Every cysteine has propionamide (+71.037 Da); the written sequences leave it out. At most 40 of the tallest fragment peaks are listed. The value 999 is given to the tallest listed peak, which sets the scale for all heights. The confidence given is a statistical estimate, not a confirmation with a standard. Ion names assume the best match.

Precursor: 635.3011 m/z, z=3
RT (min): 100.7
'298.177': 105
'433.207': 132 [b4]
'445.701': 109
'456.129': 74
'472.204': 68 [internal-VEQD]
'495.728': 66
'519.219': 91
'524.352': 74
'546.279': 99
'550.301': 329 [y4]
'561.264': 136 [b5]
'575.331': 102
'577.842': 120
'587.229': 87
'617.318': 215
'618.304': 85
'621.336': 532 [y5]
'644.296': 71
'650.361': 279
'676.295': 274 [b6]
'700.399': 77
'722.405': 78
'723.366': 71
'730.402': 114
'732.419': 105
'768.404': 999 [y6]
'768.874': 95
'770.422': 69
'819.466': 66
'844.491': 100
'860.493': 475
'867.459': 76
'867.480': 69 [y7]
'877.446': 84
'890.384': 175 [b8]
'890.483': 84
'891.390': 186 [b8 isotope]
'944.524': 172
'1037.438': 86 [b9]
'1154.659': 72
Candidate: FGVEQDVDM(ox)VFAS(fo)FIR (85%)
PTMs: oxidation on M9 and formylation on S13
Calculated monoisotopic mass: 1902.8822 Da
Intensity explained: 47%
Taxon: Homo sapiens

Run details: Material from Homo sapiens was analysed. Sample details: material: cerebral cortex; clinical group: chronic traumatic encephalopathy; extract: sarkosyl-insoluble fraction. The digesting enzyme was trypsin. The peptides were measured on timsTOF Pro.